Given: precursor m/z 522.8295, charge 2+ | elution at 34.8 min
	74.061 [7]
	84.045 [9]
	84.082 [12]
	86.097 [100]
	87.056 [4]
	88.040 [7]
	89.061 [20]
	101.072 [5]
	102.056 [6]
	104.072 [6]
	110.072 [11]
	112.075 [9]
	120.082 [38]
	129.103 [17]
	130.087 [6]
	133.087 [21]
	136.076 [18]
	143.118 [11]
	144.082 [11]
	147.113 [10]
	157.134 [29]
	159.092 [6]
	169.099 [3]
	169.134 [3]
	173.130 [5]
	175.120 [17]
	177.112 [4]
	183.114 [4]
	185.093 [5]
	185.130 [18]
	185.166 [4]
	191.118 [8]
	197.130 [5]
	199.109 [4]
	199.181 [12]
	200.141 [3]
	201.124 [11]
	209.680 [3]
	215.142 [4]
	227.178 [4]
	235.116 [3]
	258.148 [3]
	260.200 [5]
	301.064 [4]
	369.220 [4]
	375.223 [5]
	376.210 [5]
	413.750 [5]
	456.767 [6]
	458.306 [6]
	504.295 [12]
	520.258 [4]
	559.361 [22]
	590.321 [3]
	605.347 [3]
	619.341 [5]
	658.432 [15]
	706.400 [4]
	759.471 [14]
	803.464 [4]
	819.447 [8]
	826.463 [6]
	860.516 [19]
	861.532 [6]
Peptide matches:
#1 ALTTVTALVR, probability 99%
Elemental formula: C46H85N13O14; Monoisotopic mass: 1043.6339 Da; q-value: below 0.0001; Protein's organism: Homo sapiens; Residues the ladder does not order: A1-L2, A7-V9
Peak identities:
y1 175.120
y4 458.306
y5 559.361
y6 658.432
y7 759.471
y8 860.516
b2 185.130
b4-H2O 369.220
a2 157.134
imm(T) 74.061
imm(L/I) 86.097

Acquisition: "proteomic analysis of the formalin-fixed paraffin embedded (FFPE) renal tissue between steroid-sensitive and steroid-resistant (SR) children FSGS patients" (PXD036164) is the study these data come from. The sample originates from Homo sapiens. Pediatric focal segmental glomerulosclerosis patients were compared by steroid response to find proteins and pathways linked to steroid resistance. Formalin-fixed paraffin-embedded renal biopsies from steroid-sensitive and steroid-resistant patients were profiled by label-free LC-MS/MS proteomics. Experimental condition: material: kidney biopsy, formalin-fixed paraffin-embedded; clinical group: focal segmental glomerulosclerosis (children). The peptides come from proteins digested with trypsin. Spectra were acquired by HCD fragmentation; the instrument was Q Exactive HF.